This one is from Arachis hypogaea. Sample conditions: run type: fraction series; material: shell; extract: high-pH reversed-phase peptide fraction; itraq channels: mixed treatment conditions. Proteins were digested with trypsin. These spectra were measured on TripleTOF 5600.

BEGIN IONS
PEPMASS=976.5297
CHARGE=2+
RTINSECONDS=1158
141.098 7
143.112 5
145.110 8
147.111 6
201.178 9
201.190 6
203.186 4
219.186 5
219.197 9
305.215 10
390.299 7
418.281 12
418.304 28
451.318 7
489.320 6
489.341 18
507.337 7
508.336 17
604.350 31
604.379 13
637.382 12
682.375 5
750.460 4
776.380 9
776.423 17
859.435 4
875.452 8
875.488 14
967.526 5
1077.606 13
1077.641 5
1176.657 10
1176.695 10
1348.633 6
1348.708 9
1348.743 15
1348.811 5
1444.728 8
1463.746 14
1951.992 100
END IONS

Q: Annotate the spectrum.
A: 451.318 (y1), 508.336 (y2), 637.382 (y3), 750.460 (y4), 1077.606 (y7), 1176.695 (y8), 1348.743 (y10), 1463.746 (y11), 418.304 (b1), 489.341 (b2), 604.350 (b3), 776.423 (b5), 875.488 (b6), 1444.728 (b11), 390.299 (a1), 967.526 (parent-H2O(2+)), 305.215 (tag ion)

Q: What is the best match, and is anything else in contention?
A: [iTRAQ8plex]-IAN[Deamidated]GDVPETIEGK[iTRAQ8plex], probability 99%

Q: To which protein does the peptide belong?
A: Clp R domain-containing protein (Ahy_A08g041178, A0A445C1V2), residues 352 to 364 (other genes whose proteins hold it: 4).

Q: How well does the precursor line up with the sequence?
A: Calculated m/z: 976.5434; error: -14.1 ppm.

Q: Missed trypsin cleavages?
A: The peptide contains none.

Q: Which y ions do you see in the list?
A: y1, y2, y3, y4, y7, y8, y10 and y11.